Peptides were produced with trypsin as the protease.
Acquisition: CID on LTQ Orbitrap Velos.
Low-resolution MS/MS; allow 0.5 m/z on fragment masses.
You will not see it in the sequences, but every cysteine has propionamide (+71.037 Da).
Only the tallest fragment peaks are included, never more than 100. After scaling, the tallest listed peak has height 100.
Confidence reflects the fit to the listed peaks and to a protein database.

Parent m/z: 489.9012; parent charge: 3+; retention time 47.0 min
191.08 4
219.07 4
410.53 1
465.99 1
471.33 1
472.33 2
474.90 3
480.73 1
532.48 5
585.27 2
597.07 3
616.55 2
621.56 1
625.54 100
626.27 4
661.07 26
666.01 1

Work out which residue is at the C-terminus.
The residue is lysine (K).

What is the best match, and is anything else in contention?
FAGEDEQFHFIK - 99%

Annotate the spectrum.
191.08	a2
219.07	b2
474.90	y7^2+
532.48	y8^2+
597.07	y9^2+
625.54	y10^2+
661.07	y11^2+

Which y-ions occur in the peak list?
y7, y8, y9, y10 and y11.

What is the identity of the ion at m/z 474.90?
The peak at m/z 474.90 is assigned to y7^2+, which represents the last 7 residues (EQFHFIK), charge 2+.

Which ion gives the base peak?
Ion y10^2+ is the peak at m/z 625.54: the last 10 residues (GEDEQFHFIK), charge 2+.

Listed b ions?
b2.